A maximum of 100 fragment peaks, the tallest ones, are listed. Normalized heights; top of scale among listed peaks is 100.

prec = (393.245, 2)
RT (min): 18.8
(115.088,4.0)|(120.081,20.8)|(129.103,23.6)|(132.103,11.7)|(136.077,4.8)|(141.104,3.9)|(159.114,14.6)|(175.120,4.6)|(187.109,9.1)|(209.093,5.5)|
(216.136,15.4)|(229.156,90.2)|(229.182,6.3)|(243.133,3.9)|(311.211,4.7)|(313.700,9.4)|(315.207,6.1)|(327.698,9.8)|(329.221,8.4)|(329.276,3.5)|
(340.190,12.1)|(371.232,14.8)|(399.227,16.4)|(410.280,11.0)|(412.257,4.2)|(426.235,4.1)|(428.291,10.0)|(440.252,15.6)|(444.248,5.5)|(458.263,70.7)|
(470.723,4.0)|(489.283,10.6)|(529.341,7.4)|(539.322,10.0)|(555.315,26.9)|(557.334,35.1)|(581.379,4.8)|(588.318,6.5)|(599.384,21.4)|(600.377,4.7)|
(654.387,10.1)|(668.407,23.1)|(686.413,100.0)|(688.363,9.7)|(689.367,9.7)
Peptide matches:
1. VSKLEPL (99%)
Formula: C36H64N8O11 | Calculated mass: 784.4695 Da | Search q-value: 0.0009 | Measured neutral mass: 784.475 Da | Cleavage: one end was not made by the enzyme
Interpreted peaks:
- 686.413: y6
- 229.156: y2
- 458.263: int(SKLE)
- 557.334: b5
- 668.407: y6-H2O
- 599.384: y5
- 216.136: int(SK)
- 371.232: int(KLE)
- 159.114: a2
- 340.190: y3-H2O
- 132.103: y1
- 410.280: b4-H2O
- 654.387: b6
- 539.322: b5-H2O
- 428.291: b4
- 327.698: b6^2
- 187.109: b2
- 329.221: int(SKL)
- 529.341: a5
- 315.207: b3
- 311.211: int(SKL-H2O)
- 243.133: int(LE)

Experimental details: The sample under study is from Desulfofundulus sp. TPOSR. Sample conditions: strain: TPOSR (DSM 110707); genome: GCF_011393055.1; material: cells; treatment: methanol (20 mM) as electron donor; time: mid-exponential phase. The proteins had been digested by trypsin. Fragmentation by HCD; spectra measured on Orbitrap Exploris 480.